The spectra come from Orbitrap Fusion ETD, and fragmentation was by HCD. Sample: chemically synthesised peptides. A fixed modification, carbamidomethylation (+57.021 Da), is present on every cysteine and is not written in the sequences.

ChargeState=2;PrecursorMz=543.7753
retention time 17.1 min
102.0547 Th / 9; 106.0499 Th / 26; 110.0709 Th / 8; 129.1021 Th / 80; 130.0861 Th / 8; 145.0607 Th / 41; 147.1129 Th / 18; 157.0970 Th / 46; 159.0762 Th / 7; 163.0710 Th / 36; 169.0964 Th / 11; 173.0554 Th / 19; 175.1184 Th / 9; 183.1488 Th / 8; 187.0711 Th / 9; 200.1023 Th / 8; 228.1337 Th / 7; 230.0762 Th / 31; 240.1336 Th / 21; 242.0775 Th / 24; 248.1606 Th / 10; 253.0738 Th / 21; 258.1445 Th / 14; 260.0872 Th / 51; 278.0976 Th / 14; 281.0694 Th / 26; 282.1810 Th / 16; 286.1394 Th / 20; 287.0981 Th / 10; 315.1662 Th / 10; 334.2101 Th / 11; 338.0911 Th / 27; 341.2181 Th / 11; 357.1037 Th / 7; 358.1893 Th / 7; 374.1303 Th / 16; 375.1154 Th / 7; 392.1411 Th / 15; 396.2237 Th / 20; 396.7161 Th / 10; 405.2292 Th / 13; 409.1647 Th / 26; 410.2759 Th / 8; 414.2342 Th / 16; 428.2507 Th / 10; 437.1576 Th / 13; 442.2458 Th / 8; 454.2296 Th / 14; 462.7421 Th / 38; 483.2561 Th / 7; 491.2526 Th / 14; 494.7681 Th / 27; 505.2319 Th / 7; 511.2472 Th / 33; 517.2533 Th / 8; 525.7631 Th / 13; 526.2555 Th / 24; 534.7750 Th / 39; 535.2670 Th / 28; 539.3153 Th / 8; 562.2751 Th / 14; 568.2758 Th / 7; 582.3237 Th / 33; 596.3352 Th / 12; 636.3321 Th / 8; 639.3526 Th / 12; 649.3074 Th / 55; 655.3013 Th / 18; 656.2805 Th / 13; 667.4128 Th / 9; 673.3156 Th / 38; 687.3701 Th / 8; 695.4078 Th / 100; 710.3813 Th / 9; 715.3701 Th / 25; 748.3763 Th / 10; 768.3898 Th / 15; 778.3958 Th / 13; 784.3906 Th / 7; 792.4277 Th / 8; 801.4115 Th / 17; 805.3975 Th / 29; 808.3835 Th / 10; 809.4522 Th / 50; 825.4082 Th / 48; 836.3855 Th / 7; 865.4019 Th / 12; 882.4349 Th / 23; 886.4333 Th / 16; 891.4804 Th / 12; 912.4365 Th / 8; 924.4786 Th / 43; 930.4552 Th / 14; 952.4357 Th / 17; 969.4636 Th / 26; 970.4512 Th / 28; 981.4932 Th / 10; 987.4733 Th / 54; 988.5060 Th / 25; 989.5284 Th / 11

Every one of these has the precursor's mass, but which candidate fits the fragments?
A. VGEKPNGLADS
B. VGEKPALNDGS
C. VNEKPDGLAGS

B fits best.

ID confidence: 99%
Annotation: 106.0499 y1; 163.0710 y2; 278.0976 y3; 392.1411 y4; 673.3156 y7; 801.4115 y8; 930.4552 y9; 987.4733 y10; 157.0970 b2; 286.1394 b3; 414.2342 b4; 582.3237 b6; 695.4078 b7; 809.4522 b8; 405.2292 b8++; 924.4786 b9; 462.7421 b9++; 981.4932 b10; 491.2526 b10++; 145.0607 y2-H2O; 260.0872 y3-H2O; 374.1303 y4-H2O; 375.1154 y4-NH3; 655.3013 y7-H2O; 912.4365 y9-H2O; 969.4636 y10-H2O; 970.4512 y10-NH3; 396.2237 b4-H2O; 792.4277 b8-NH3; 396.7161 b8-NH3++; 454.2296 b9-NH3++; 129.1021 a2; 258.1445 a3; 667.4128 a7; 159.0762 internal GE-CO; 169.0964 internal PA; 173.0554 internal DG; 187.0711 internal GE; 228.1337 internal LN; 230.0762 internal ND; 282.1810 internal PAL; 287.0981 internal NDG; 315.1662 internal GEK; 410.2759 internal KPAL; 511.2472 internal PALND; 568.2758 internal PALNDG; 102.0547 imm. E